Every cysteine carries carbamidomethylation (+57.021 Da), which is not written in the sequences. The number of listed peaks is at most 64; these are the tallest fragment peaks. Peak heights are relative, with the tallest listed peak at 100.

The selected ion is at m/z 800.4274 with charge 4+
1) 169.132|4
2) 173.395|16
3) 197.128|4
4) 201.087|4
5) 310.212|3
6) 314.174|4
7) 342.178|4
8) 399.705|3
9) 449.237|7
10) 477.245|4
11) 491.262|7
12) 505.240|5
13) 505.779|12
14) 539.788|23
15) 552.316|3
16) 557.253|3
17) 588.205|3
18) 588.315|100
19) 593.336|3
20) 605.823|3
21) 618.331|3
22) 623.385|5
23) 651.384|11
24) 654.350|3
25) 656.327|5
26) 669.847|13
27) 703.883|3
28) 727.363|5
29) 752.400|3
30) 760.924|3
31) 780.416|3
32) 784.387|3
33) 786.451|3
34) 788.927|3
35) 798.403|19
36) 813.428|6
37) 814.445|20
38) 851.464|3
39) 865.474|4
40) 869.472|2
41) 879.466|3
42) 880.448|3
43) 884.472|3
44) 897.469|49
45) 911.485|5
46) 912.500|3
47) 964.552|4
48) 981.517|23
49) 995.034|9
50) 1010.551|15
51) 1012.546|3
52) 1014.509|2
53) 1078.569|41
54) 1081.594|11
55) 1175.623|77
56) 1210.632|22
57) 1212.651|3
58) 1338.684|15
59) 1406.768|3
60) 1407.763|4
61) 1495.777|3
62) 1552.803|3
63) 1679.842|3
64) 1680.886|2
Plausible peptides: {"LGEEQVAAVIAEPVIGAGGVYPPPAGYFASLR": "confident"}
Mods: none
Calculated mass: 3197.6761 Da
Precursor error: +1.4 ppm
Share of listed intensity explained: 75%
Bond coverage: 16 of 31
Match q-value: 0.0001
Measured neutral mass: 3197.680 Da
Order taken from the database: L1-Q5, P13-I15, G16-V20, G26-Y27, F28-R32
Identified fragments: 169.132 internal PV-28, 197.128 internal PV, 201.087 internal AE, 310.212 internal PVI, 314.174 internal IAE, 491.262 y9^2+, 539.788 y10^2+, 557.253 b5, 588.315 y11^2+, 593.336 y5, 656.327 b6, 669.847 y12^2+, 727.363 b7, 798.403 b8, 813.428 y7, 869.472 a9, 879.466 b9-18, 880.448 b9-17, 884.472 y8, 897.469 b9, 981.517 y9, 995.034 y20^2+, 1010.551 b10, 1078.569 y10, 1081.594 b11, 1175.623 y11, 1210.632 b12, 1338.684 y12, 1679.842 y17

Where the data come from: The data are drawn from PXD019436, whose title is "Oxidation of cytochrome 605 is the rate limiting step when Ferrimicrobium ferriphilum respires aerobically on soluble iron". Organism(s): Ferrimicrobium acidiphilum DSM 19497. Sample conditions: run type: fraction series; strain: DSM 19497; material: cells; fraction: basic reverse phase fraction 02. The protease used was trypsin. Measured on Orbitrap Fusion (HCD).